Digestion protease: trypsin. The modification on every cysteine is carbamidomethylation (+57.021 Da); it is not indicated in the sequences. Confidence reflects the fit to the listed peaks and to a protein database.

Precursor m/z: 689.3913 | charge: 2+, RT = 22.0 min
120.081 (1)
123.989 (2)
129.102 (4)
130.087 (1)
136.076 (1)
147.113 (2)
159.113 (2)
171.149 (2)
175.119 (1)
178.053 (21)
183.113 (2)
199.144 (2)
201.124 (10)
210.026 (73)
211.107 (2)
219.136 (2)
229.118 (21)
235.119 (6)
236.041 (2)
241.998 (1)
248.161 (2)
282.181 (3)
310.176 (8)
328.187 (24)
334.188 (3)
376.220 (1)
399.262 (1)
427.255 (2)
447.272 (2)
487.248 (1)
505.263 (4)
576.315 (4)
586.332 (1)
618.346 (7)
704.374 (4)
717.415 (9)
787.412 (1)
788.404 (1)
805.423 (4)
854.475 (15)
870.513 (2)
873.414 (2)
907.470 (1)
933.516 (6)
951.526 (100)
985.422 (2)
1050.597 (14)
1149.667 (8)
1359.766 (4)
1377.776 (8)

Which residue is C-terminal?
Lysine (K)

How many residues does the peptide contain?
It has 12 residues.

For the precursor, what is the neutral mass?
With 1.00728 as the proton mass, (m/z − 1.00728) × 2 = 1376.768 Da.

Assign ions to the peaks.
129.10	y1-H2O
130.09	y1-NH3
147.11	y1
171.15	VV-CO internal
199.14	VV internal
201.12	a2
211.11	b2-H2O
229.12	b2
235.12	PH internal
248.16	y2
310.18	b3-H2O
328.19	b3
334.19	VPH internal
376.22	y3
399.26	a4
427.26	b4
447.27	PHVI internal
487.25	y4-H2O
505.26	y4
576.32	PHVIE internal
618.35	y5
704.37	PHVIEQ internal
717.42	y6
854.48	y7
933.52	y8-H2O
951.53	y8
1050.60	y9
1149.67	y10
1377.78	precursor

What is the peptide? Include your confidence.
1. EVVVPHVIEQTK, firm, 99%

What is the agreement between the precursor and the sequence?
Error in ppm: +1.2 (calculated m/z 689.3905).

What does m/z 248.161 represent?
Peak m/z 248.161 -> y2: the last 2 residues (TK), charge 1+.

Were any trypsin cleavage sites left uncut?
None were missed.

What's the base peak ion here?
m/z: 951.526 | Ion: y8 | Description: the last 8 residues (PHVIEQTK), charge 1+